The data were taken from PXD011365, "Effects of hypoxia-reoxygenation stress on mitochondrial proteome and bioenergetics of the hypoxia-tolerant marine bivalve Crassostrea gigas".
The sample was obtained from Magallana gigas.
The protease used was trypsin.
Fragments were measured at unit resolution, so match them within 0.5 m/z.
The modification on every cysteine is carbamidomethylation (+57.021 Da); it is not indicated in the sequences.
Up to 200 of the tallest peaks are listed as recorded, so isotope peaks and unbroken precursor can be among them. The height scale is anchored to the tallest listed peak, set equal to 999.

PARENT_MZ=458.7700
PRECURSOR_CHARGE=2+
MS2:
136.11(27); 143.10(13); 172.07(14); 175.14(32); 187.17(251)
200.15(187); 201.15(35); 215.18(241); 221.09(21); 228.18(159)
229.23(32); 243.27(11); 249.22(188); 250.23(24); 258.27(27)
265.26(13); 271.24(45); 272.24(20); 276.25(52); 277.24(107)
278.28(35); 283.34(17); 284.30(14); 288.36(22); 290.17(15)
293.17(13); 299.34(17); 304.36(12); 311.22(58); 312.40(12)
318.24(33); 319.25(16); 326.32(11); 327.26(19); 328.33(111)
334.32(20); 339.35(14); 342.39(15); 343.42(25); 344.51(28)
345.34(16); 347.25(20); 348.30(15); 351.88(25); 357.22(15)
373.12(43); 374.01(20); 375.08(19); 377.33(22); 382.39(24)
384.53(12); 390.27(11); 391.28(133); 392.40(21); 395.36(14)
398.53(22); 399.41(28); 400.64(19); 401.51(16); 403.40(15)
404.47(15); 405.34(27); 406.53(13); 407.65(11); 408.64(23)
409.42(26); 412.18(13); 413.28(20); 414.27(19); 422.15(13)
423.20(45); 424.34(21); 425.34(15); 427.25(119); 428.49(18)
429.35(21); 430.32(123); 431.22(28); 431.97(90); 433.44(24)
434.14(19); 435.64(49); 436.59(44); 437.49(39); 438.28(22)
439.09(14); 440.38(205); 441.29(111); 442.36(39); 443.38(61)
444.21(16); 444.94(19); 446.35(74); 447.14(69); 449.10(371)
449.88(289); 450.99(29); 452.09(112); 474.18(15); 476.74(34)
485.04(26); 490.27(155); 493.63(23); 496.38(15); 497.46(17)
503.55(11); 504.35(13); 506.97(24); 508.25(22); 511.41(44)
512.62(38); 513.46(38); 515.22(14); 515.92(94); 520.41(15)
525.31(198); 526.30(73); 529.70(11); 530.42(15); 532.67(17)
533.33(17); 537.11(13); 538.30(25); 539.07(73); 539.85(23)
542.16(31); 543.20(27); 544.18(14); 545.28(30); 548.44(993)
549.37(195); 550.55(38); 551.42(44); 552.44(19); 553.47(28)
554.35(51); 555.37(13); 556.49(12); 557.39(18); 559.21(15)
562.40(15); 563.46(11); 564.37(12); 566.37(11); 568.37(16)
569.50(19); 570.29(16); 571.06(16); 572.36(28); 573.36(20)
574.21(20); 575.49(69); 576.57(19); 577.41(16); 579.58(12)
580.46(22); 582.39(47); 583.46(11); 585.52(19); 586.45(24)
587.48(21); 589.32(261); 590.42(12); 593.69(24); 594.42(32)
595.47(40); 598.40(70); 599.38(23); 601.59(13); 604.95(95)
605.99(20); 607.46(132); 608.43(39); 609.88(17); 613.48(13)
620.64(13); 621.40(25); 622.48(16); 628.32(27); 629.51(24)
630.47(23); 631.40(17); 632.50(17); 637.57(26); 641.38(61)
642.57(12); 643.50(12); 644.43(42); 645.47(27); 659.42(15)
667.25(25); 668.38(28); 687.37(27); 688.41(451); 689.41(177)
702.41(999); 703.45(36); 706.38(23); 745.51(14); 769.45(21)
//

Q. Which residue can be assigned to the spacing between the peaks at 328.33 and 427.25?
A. Delta = 98.92; match: valine (V) (residue mass 99.07).

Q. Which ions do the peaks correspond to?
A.
276.25 y2+
391.28 y3+
490.27 y4+
589.32 y5+
702.41 y6+
215.18 b2+
328.33 b3+
427.25 b4+
641.38 b6+
187.17 a2+
392.40 y3+ M+1
590.42 y5+ M+1
642.57 b6+ M+1
703.45 y6+ M+1

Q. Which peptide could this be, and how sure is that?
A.
1. TLLVVDEK, probability 0.99

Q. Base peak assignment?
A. The peak at m/z 702.41 is y6+: the last 6 residues (LVVDEK), charge 1+.